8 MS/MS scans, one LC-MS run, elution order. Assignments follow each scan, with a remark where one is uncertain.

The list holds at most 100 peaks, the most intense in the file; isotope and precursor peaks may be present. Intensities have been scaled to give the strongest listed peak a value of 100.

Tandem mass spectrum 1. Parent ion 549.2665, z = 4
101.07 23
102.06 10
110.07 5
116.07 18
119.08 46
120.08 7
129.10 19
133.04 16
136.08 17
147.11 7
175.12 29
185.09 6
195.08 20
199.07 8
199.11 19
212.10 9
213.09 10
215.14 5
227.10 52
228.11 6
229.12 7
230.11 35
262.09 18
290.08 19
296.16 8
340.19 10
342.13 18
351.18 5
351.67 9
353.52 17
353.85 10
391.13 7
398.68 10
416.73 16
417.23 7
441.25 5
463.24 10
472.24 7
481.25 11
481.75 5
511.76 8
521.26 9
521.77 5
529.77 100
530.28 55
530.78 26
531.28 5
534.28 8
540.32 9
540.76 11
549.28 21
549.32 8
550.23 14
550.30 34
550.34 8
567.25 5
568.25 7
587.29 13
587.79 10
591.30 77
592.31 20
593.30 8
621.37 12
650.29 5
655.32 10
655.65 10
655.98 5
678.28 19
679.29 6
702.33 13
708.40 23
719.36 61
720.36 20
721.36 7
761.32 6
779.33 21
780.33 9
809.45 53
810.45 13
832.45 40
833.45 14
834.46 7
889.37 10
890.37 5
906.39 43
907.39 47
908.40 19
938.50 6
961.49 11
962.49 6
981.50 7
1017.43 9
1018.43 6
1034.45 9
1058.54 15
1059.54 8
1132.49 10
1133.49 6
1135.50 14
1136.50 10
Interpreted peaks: [(101.07, "imm. Q"), (102.06, "imm. E"), (133.04, "imm. C(cam)"), (136.08, "imm. Y"), (175.12, "y_1"), (199.11, "PE-CO internal"), (212.10, "b_2-H2O"), (213.09, "b_2-NH3"), (227.10, "PE internal"), (228.11, "PE internal iso1"), (229.12, "LD internal"), (230.11, "b_2"), (296.16, "y_5++"), (340.19, "PEL internal"), (342.13, "DPE internal"), (351.67, "y_6-NH3++"), (353.52, "y_9+++"), (353.85, "y_9+++ iso1"), (416.73, "y_7++"), (417.23, "y_7++ iso1"), (463.24, "y_3"), (472.24, "y_12+++"), (481.25, "y_8++"), (481.75, "y_8++ iso1"), (521.26, "y_9-NH3++"), (521.77, "y_9-NH3++ iso1"), (529.77, "y_9++"), (530.28, "y_9++ iso1"), (530.78, "y_9++ iso2"), (531.28, "y_9++ iso3"), (534.28, "y_4"), (550.23, "YRDD internal"), (568.25, "b_9++"), (587.29, "y_10++"), (587.79, "y_10++ iso1"), (591.30, "y_5"), (592.31, "y_5 iso1"), (593.30, "y_5 iso2"), (655.32, "y_16+++"), (655.65, "y_16+++ iso1"), (655.98, "y_16+++ iso2"), (702.33, "y_6-NH3"), (719.36, "y_6"), (720.36, "y_6 iso1"), (721.36, "y_6 iso2"), (761.32, "b_6-H2O"), (779.33, "b_6"), (780.33, "b_6 iso1"), (832.45, "y_7"), (833.45, "y_7 iso1"), (834.46, "y_7 iso2"), (889.37, "b_7-H2O"), (890.37, "b_7-H2O iso1"), (907.39, "b_7"), (908.40, "b_7 iso1"), (961.49, "y_8"), (962.49, "y_8 iso1"), (1058.54, "y_9"), (1059.54, "y_9 iso1"), (1135.50, "b_9"), (1136.50, "b_9 iso1")]
Putative IDs: {"TQYRDDQLDPELQGAC[Carbamidomethyl]KR at M+1": 0.99}
Mods: carbamidomethylation on C16
Measured neutral mass: 2193.037 Da (M+1 peak)

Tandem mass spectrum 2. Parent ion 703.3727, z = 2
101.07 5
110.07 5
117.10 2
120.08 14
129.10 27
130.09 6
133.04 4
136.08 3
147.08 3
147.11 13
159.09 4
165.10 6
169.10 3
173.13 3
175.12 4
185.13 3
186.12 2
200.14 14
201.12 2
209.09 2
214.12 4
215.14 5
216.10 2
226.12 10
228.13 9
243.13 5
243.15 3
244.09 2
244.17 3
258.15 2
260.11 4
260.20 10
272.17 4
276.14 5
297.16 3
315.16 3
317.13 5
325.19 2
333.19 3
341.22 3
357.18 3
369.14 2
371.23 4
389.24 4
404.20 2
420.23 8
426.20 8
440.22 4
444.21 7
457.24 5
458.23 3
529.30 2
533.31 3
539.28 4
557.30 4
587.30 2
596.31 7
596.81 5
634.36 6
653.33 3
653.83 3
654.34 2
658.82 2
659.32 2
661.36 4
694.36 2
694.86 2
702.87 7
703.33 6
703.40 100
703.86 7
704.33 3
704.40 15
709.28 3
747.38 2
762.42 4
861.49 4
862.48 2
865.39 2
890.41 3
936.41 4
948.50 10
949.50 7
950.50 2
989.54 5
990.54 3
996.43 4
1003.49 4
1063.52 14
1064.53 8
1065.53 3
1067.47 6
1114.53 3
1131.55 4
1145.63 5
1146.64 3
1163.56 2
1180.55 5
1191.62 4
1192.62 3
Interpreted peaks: [(101.07, "imm. Q"), (129.10, "y_1-H2O"), (130.09, "y_1-NH3"), (133.04, "imm. C(cam)"), (147.11, "y_1"), (159.09, "imm. W"), (186.12, "a_2"), (214.12, "b_2"), (260.20, "y_2"), (325.19, "b_3-NH3"), (420.23, "y_3"), (440.22, "b_4-NH3"), (457.24, "b_4"), (533.31, "y_4"), (596.31, "y_9++"), (596.81, "y_9++ iso1"), (634.36, "y_5"), (653.33, "y_10++"), (653.83, "y_10++ iso1"), (654.34, "y_10++ iso2"), (694.36, "prec-NH3++"), (694.86, "prec-NH3++ iso1"), (702.87, "prec++"), (762.42, "y_6"), (948.50, "y_7"), (949.50, "y_7 iso1"), (950.50, "y_7 iso2"), (1063.52, "y_8"), (1064.53, "y_8 iso1"), (1065.53, "y_8 iso2"), (1191.62, "y_9"), (1192.62, "y_9 iso1")]
Putative IDs: {"VNKDWQTLC[Carbamidomethyl]LK at M+1": 0.99}
Mods: carbamidomethylation on C9
Measured neutral mass: 1404.731 Da (M+1 peak)

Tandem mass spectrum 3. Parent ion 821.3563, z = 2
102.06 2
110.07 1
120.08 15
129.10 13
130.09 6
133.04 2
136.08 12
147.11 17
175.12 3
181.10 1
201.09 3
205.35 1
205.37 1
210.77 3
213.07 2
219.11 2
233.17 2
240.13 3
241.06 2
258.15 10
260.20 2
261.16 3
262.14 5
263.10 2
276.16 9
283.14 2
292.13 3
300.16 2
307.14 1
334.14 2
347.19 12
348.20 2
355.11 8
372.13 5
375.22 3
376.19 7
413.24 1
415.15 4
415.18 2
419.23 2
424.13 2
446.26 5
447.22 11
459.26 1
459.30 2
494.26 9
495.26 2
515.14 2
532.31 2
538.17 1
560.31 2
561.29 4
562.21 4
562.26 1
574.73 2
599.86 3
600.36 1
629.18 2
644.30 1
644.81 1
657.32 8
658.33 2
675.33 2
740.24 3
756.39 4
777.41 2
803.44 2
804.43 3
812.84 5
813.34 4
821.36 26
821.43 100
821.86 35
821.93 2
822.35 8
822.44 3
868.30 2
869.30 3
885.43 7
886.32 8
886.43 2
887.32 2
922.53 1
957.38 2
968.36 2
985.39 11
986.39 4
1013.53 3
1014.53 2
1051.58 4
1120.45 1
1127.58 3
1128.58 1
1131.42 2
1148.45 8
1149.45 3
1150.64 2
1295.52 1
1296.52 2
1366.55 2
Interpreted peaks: [(102.06, "imm. E"), (120.08, "imm. F"), (129.10, "y_1-H2O"), (130.09, "y_1-NH3"), (133.04, "imm. C(cam)"), (136.08, "imm. Y"), (147.11, "y_1"), (201.09, "AE internal"), (213.07, "a_2"), (219.11, "FA internal"), (241.06, "b_2"), (258.15, "y_2-H2O"), (276.16, "y_2"), (347.19, "y_3"), (348.20, "y_3 iso1"), (355.11, "b_3"), (372.13, "PNC[Carbamidomethyl] internal"), (494.26, "y_4"), (495.26, "y_4 iso1"), (515.14, "b_4"), (574.73, "b_9++"), (629.18, "b_5"), (644.30, "y_10++"), (644.81, "y_10++ iso1"), (657.32, "y_5"), (658.33, "y_5 iso1"), (740.24, "b_6-NH3"), (756.39, "y_6"), (812.84, "prec-NH3++"), (813.34, "prec-NH3++ iso1"), (821.36, "prec++"), (821.86, "prec++ iso1"), (868.30, "b_7-H2O"), (869.30, "b_7-NH3"), (885.43, "y_7"), (886.32, "b_7"), (886.43, "y_7 iso1"), (887.32, "b_7 iso1"), (968.36, "b_8-NH3"), (985.39, "b_8"), (986.39, "b_8 iso1"), (1013.53, "y_8"), (1014.53, "y_8 iso1"), (1120.45, "a_9"), (1127.58, "y_9"), (1128.58, "y_9 iso1"), (1131.42, "b_9-NH3"), (1148.45, "b_9"), (1149.45, "b_9 iso1"), (1295.52, "b_10"), (1296.52, "b_10 iso1"), (1366.55, "b_11")]
Putative IDs: {"C[Pyro-carbamidomethyl]PNC[Carbamidomethyl]NKEVYFAEK": 0.75}
Measured neutral mass: 1640.698 Da

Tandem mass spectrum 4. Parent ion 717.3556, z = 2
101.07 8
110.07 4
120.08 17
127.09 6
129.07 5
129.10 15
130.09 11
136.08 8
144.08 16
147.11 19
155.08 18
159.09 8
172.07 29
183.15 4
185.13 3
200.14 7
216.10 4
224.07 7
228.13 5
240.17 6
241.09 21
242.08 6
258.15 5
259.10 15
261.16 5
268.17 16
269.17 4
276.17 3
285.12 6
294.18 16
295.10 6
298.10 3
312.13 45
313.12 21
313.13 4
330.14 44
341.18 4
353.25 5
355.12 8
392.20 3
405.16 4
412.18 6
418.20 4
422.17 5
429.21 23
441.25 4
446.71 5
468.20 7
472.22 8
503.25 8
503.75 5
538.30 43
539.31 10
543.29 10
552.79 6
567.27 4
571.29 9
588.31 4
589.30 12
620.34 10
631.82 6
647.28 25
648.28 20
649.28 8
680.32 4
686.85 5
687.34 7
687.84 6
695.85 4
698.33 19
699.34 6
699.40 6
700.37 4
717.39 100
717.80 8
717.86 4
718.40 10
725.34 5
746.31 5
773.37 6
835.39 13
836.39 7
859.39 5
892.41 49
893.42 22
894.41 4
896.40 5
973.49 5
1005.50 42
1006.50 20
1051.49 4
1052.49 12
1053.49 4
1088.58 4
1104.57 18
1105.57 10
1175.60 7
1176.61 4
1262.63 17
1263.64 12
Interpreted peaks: [(101.07, "imm. Q"), (110.07, "imm. H"), (120.08, "imm. F"), (129.10, "y_1-H2O"), (130.09, "y_1-NH3"), (144.08, "a_1"), (147.11, "y_1"), (172.07, "b_1"), (241.09, "b_2-H2O"), (242.08, "b_2-NH3"), (258.15, "SAV internal"), (259.10, "b_2"), (276.17, "y_2-H2O"), (294.18, "y_2"), (298.10, "HC[Carbamidomethyl] internal"), (312.13, "b_3-H2O"), (313.12, "b_3-NH3"), (313.13, "b_3-H2O iso1"), (330.14, "b_3"), (355.12, "GHC[Carbamidomethyl] internal"), (392.20, "PFF internal"), (405.16, "C[Carbamidomethyl]PF internal"), (412.18, "b_4-NH3"), (418.20, "y_6++"), (429.21, "b_4"), (441.25, "y_3"), (446.71, "y_7++"), (468.20, "IGHC[Carbamidomethyl] internal"), (503.25, "y_8++"), (503.75, "y_8++ iso1"), (538.30, "y_4"), (539.31, "y_4 iso1"), (552.79, "y_9++"), (588.31, "y_10++"), (631.82, "y_11++"), (698.33, "y_5"), (699.34, "y_5 iso1"), (835.39, "y_6"), (836.39, "y_6 iso1"), (892.41, "y_7"), (893.42, "y_7 iso1"), (894.41, "y_7 iso2"), (896.40, "b_8"), (1005.50, "y_8"), (1006.50, "y_8 iso1"), (1104.57, "y_9"), (1105.57, "y_9 iso1"), (1175.60, "y_10"), (1176.61, "y_10 iso1"), (1262.63, "y_11"), (1263.64, "y_11 iso1")]
Putative IDs: {"[Carbamyl]-QSAVIGHC[Carbamidomethyl]PFFK": 0.90}
Mods: carbamylation on the N-terminus and carbamidomethylation on C8
Measured neutral mass: 1432.697 Da

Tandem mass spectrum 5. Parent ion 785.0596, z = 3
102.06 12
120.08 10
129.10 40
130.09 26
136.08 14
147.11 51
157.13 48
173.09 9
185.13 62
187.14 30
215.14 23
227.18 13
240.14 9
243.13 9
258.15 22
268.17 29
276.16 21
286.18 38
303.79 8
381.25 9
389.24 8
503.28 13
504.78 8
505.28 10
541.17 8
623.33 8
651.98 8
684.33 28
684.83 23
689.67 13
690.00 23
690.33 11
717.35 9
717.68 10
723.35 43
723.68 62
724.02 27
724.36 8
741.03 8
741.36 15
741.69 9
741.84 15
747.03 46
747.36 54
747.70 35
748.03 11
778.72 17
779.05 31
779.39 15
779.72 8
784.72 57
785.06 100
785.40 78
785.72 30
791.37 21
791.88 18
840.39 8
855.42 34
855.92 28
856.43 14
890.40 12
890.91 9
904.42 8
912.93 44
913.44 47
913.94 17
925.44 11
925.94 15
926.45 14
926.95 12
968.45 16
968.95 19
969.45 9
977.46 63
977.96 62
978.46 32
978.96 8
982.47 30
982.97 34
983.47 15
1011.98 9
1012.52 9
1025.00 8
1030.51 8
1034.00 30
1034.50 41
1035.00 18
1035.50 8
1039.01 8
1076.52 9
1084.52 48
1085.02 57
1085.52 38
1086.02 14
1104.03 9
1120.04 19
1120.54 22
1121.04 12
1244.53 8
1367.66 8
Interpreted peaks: [(102.06, "imm. E"), (129.10, "y_1-H2O"), (130.09, "y_1-NH3"), (136.08, "imm. Y"), (147.11, "y_1"), (157.13, "a_2"), (173.09, "AT internal"), (185.13, "b_2"), (187.14, "TL-CO internal"), (215.14, "TL internal"), (243.13, "LE internal"), (258.15, "y_2-H2O"), (268.17, "b_3-H2O"), (276.16, "y_2"), (286.18, "b_3"), (381.25, "b_4-H2O"), (389.24, "y_3"), (503.28, "y_4"), (684.33, "y_11++"), (684.83, "y_11++ iso1"), (689.67, "y_17+++"), (690.00, "y_17+++ iso1"), (690.33, "y_17+++ iso2"), (723.35, "y_18+++"), (723.68, "y_18+++ iso1"), (724.02, "y_18+++ iso2"), (741.84, "y_12++"), (747.03, "y_19+++"), (747.36, "y_19+++ iso1"), (747.70, "y_19+++ iso2"), (748.03, "y_19+++ iso3"), (778.72, "prec-H2O+++"), (779.05, "prec-NH3+++"), (779.39, "prec-NH3+++ iso1"), (779.72, "prec-NH3+++ iso2"), (784.72, "prec+++"), (785.06, "prec+++ iso1"), (785.40, "prec+++ iso2"), (785.72, "prec+++ iso3"), (791.37, "y_13++"), (791.88, "y_13++ iso1"), (855.42, "y_14++"), (855.92, "y_14++ iso1"), (856.43, "y_14++ iso2"), (904.42, "y_15-NH3++"), (912.93, "y_15++"), (913.44, "y_15++ iso1"), (913.94, "y_15++ iso2"), (925.44, "b_16++"), (925.94, "b_16++ iso1"), (968.45, "y_16-H2O++"), (968.95, "y_16-H2O++ iso1"), (969.45, "y_16-H2O++ iso2"), (977.46, "y_16++"), (977.96, "y_16++ iso1"), (978.46, "y_16++ iso2"), (978.96, "y_16++ iso3"), (982.47, "b_17++"), (982.97, "b_17++ iso1"), (983.47, "b_17++ iso2"), (1025.00, "y_17-H2O++"), (1034.00, "y_17++"), (1034.50, "y_17++ iso1"), (1035.00, "y_17++ iso2"), (1035.50, "y_17++ iso3"), (1039.01, "b_18++"), (1084.52, "y_18++"), (1085.02, "y_18++ iso1"), (1085.52, "y_18++ iso2"), (1086.02, "y_18++ iso3"), (1120.04, "y_19++"), (1120.54, "y_19++ iso1"), (1121.04, "y_19++ iso2"), (1367.66, "y_11")]
Putative IDs: {"IATLEDKVDSYREEAENLEK at M+1": 0.99}
Mods: none
Measured neutral mass: 2352.157 Da (M+1 peak)

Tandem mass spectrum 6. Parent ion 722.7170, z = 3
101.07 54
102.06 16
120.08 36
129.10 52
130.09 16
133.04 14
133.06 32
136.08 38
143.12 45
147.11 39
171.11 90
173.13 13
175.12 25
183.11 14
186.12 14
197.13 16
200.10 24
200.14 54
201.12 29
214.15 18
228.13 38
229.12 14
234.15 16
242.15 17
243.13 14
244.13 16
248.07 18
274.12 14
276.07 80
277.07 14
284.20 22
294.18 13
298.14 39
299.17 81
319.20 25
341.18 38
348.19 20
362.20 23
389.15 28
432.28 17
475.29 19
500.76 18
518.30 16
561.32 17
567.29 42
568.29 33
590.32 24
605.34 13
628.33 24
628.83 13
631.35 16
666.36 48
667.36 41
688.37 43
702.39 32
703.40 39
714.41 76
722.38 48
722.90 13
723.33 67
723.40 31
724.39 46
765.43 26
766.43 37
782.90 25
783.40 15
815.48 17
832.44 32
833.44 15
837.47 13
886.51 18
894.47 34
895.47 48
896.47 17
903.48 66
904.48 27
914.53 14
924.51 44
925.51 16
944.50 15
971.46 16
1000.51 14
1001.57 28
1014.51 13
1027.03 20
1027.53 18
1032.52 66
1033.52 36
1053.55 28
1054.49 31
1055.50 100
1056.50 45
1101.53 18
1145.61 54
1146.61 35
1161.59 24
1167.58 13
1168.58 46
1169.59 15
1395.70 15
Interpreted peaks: [(102.06, "imm. E"), (129.10, "y_1-H2O"), (130.09, "y_1-NH3"), (136.08, "imm. Y"), (143.12, "a_2"), (147.11, "y_1"), (171.11, "b_2"), (200.14, "a_3"), (201.12, "y_2-NH3"), (228.13, "b_3"), (319.20, "y_3"), (432.28, "y_4"), (500.76, "b_10++"), (561.32, "y_5"), (724.39, "y_6"), (837.47, "y_7"), (924.51, "y_8"), (925.51, "y_8 iso1"), (1000.51, "b_10"), (1027.03, "y_19++"), (1027.53, "y_19++ iso1"), (1053.55, "y_9"), (1395.70, "y_12")]
Putative IDs: {"LGGTSAK[Carbamidomethyl]VNDLESLYEITAK": 0.65}
Measured neutral mass: 2165.129 Da

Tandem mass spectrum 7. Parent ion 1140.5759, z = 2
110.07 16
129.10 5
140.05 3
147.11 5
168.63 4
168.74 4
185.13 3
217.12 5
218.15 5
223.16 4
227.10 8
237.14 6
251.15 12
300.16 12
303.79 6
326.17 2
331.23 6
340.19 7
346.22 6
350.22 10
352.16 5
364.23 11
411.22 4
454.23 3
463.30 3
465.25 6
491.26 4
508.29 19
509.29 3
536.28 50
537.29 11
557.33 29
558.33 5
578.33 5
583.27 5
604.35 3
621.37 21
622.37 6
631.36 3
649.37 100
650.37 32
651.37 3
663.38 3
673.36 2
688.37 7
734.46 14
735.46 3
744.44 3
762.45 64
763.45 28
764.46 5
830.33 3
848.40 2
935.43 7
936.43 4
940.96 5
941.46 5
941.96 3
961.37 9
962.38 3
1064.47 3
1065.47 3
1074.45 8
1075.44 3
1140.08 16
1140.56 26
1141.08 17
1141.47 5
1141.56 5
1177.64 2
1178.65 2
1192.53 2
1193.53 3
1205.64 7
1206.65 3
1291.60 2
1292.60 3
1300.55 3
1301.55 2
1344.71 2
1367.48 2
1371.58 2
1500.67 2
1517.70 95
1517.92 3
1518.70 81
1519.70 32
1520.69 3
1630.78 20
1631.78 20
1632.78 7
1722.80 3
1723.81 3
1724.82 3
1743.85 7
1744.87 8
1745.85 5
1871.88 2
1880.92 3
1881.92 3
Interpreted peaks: [(110.07, "imm. H"), (129.10, "y_1-H2O"), (147.11, "y_1"), (185.13, "b_2"), (218.15, "y_2"), (223.16, "HL-CO internal"), (227.10, "PE internal"), (237.14, "VH internal"), (251.15, "HL internal"), (300.16, "b_3"), (326.17, "PEV internal"), (331.23, "y_3"), (340.19, "IPE internal"), (350.22, "VHL internal"), (352.16, "DVH internal"), (364.23, "HLI internal"), (411.22, "PELA internal"), (454.23, "PEVQ internal"), (463.30, "VHLI internal"), (465.25, "LDVH internal"), (508.29, "a_5"), (509.29, "a_5 iso1"), (536.28, "b_5"), (537.29, "b_5 iso1"), (557.33, "y_5"), (558.33, "y_5 iso1"), (583.27, "PEVQE internal"), (621.37, "a_6"), (622.37, "a_6 iso1"), (631.36, "b_6-H2O"), (649.37, "b_6"), (650.37, "b_6 iso1"), (651.37, "b_6 iso2"), (688.37, "y_6"), (734.46, "a_7"), (735.46, "a_7 iso1"), (744.44, "b_7-H2O"), (762.45, "b_7"), (763.45, "b_7 iso1"), (764.46, "b_7 iso2"), (848.40, "y_7"), (935.43, "y_8"), (936.43, "y_8 iso1"), (940.96, "y_16++"), (941.46, "y_16++ iso1"), (941.96, "y_16++ iso2"), (1064.47, "y_9"), (1065.47, "y_9 iso1"), (1140.08, "prec++"), (1192.53, "y_10"), (1193.53, "y_10 iso1"), (1291.60, "y_11"), (1292.60, "y_11 iso1"), (1344.71, "b_12"), (1500.67, "y_13-NH3"), (1517.70, "y_13"), (1518.70, "y_13 iso1"), (1519.70, "y_13 iso2"), (1520.69, "y_13 iso3"), (1630.78, "y_14"), (1631.78, "y_14 iso1"), (1632.78, "y_14 iso2"), (1722.80, "b_15"), (1723.81, "b_15 iso1"), (1724.82, "b_15 iso2"), (1743.85, "y_15"), (1744.87, "y_15 iso1"), (1880.92, "y_16"), (1881.92, "y_16 iso1")]
Putative IDs: {"ALDVHLIPEVQESC[Carbamidomethyl]MPELAK at M+1": 0.99}
Mods: carbamidomethylation on C14
Measured neutral mass: 2279.137 Da (M+1 peak)

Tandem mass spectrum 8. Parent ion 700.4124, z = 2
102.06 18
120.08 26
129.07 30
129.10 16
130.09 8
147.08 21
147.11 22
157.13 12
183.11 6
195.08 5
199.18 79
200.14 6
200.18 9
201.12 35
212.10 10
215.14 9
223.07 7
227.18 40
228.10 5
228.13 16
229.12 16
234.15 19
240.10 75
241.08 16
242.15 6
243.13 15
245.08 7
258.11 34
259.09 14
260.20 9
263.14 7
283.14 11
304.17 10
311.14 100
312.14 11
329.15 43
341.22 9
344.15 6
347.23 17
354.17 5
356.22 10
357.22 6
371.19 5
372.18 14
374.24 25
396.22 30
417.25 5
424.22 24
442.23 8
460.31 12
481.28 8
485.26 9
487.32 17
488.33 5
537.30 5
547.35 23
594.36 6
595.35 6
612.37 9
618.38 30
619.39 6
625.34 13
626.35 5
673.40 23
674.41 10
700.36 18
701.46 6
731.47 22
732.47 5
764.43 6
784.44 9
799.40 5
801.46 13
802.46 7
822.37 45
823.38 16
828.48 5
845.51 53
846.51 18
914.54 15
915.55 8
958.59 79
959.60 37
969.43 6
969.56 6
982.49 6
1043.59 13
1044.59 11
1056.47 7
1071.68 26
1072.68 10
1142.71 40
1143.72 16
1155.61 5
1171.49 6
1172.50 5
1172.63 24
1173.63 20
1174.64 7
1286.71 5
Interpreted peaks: [(102.06, "imm. E"), (129.10, "y_1-H2O"), (130.09, "y_1-NH3"), (147.11, "y_1"), (199.18, "a_2"), (200.18, "a_2 iso1"), (227.18, "b_2"), (260.20, "y_2"), (341.22, "LNI internal"), (354.17, "LEE-H2O internal"), (356.22, "b_3"), (357.22, "y_3-NH3"), (371.19, "ELQ internal"), (372.18, "LEE internal"), (374.24, "y_3"), (485.26, "b_4"), (487.32, "y_4"), (488.33, "y_4 iso1"), (673.40, "y_5"), (674.41, "y_5 iso1"), (784.44, "y_6-NH3"), (801.46, "y_6"), (802.46, "y_6 iso1"), (914.54, "y_7"), (915.55, "y_7 iso1"), (1043.59, "y_8"), (1044.59, "y_8 iso1"), (1155.61, "y_9-NH3"), (1172.63, "y_9"), (1173.63, "y_9 iso1"), (1174.64, "y_9 iso2")]
Putative IDs: {"LLEELQWLNIK at M+1": 0.90}
Mods: none
Measured neutral mass: 1398.810 Da (M+1 peak)

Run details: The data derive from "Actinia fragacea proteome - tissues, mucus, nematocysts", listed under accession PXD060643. Sample source (organism): Actinia fragacea. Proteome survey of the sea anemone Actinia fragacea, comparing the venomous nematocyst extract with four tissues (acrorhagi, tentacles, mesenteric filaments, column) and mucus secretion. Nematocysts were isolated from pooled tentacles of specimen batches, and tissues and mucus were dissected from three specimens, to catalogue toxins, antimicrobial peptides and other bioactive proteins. Conditions of this sample: extract: SDT buffer protein extract, trypsin digest. Proteins were digested with trypsin. MS instrument: Q Exactive HF | fragmentation: HCD.